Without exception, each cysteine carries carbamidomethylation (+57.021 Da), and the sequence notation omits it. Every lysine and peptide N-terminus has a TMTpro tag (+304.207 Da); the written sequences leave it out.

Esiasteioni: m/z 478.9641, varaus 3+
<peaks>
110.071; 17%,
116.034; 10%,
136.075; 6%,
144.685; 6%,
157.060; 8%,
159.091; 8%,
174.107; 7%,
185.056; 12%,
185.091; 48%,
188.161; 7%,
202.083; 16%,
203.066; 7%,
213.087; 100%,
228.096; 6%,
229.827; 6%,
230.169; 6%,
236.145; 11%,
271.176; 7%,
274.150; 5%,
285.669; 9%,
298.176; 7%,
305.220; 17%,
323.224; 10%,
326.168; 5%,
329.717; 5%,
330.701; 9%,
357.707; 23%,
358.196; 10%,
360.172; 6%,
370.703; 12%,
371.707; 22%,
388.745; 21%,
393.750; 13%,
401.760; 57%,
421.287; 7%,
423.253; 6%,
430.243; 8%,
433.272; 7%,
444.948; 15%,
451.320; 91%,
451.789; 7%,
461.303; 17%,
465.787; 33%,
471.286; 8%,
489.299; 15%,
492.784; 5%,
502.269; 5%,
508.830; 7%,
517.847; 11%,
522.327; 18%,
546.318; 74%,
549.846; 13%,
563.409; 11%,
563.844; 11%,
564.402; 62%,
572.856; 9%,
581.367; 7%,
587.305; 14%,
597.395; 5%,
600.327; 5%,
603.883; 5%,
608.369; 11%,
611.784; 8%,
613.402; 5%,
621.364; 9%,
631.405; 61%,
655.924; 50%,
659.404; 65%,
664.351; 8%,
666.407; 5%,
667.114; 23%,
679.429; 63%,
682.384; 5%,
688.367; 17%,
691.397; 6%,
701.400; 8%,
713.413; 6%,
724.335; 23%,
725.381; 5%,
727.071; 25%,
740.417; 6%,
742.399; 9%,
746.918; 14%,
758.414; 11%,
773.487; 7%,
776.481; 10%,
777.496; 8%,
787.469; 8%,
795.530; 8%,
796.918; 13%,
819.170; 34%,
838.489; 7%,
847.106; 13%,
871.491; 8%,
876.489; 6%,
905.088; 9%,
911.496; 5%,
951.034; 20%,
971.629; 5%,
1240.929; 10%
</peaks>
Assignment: PSGLPDLK 0.99
Modified residues: only the fixed ones
Elemental formula: C53[13C]14H113N11[15N]4O18
Monoisotopic mass: 1433.8739 Da
Bonds covered: 6 of 7
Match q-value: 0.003
Precursor neutral mass: 1433.870 Da
Stretches of unproven order: P1-S2
Explained peaks: 451.320 -> y1, 546.318 -> b3, 659.404 -> b4, 679.429 -> y3, 564.402 -> y2, 631.405 -> a4, 388.745 -> y4(2+), 461.303 -> a2, 489.299 -> b2, 776.481 -> y4, 471.286 -> b2-18, 326.168 -> internal LPD

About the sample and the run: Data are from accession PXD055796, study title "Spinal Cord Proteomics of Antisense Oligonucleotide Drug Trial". Sample from Homo sapiens. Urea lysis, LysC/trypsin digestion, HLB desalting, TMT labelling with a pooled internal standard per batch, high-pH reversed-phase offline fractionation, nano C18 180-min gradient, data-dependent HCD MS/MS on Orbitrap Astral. Experimental condition: run type: fraction series; material: spinal cord tissue; extract: high-pH reversed-phase peptide fraction; fraction: 05. Protease used: trypsin. These are HCD spectra acquired on Orbitrap Astral.